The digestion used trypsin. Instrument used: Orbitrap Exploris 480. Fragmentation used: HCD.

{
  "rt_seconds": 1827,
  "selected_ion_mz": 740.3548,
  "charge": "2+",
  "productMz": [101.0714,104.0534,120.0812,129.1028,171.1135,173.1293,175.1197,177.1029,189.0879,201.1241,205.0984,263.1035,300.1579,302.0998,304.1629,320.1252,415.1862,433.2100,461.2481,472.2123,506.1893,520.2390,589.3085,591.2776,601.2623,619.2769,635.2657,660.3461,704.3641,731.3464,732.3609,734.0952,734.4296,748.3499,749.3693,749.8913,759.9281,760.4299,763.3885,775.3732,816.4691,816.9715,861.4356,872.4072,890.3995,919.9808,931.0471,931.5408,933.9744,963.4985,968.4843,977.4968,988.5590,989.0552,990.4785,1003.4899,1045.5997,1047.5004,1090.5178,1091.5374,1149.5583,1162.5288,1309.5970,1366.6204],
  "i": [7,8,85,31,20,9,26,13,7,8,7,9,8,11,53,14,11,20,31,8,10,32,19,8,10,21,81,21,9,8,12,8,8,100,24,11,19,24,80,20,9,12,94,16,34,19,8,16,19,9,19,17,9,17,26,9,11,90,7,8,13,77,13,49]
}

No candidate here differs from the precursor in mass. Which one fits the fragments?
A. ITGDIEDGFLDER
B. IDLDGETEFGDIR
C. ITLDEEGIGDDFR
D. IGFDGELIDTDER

Candidate D. Count of matched b and y ions: 3 for A, 2 for B, 2 for C and 15 for D.

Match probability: 0.99
Peak annotations: 175.1197 [y1] | 304.1629 [y2] | 520.2390 [y4] | 635.2657 [y5] | 748.3499 [y6] | 861.4356 [y7] | 990.4785 [y8] | 1047.5004 [y9] | 1162.5288 [y10] | 1309.5970 [y11] | 1366.6204 [y12] | 171.1135 [b2] | 433.2100 [b4] | 619.2769 [b6] | 732.3609 [b7] | 601.2623 [b6-H2O] | 591.2776 [a6] | 704.3641 [a7] | 731.3464 [prec-H2O++] | 177.1029 [int(GF-CO)] | 205.0984 [int(GF)] | 263.1035 [int(FD)] | 300.1579 [int(GEL)] | 302.0998 [int(DGE)] | 320.1252 [int(GFD)] | 415.1862 [int(DGEL)] | 120.0812 [Imm-F]
Looks chimeric with: MQMRPIDLTDRPAPPFSLDDAQGTQR (4+, m/z 739.87): 461.2481 [y4] | 589.3085 [y5] | 660.3461 [y6] | 775.3732 [y7] | 890.3995 [y8] | 1003.4899 [y9] | 1090.5178 [y10]